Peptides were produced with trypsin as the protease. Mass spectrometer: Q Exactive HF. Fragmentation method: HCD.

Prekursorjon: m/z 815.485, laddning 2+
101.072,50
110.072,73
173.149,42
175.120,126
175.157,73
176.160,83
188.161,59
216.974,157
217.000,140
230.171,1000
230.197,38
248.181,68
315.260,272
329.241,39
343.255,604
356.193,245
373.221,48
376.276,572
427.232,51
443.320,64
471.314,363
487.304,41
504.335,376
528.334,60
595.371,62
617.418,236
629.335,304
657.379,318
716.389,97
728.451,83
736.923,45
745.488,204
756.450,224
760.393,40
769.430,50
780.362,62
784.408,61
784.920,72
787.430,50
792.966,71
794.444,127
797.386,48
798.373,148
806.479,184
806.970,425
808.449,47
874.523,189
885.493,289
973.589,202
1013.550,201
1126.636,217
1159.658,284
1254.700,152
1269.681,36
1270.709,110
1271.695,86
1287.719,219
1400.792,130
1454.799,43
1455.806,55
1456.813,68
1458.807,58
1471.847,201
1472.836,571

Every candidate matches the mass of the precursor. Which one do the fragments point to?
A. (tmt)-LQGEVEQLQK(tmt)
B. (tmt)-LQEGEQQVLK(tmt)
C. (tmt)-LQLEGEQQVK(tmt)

(tmt)-LQGEVEQLQK(tmt), labeled A.

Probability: 99%
Fragment matches:
ion	m/z
y1	376.28
y2	504.34
y3	617.42
y4	745.49
y5	874.52
y6	973.59
y6 2+	487.30
y8	1159.66
y9	1287.72
b1	343.26
b2	471.31
b3	528.33
b4	657.38
b5	756.45
b6	885.49
b7	1013.55
b8	1126.64
b9	1254.70
y4-NH3	728.45
a1	315.26
a2	443.32
parent-H2O 2+	806.48
parent-NH3 2+	806.97
Q immonium	101.07
whole tag	230.17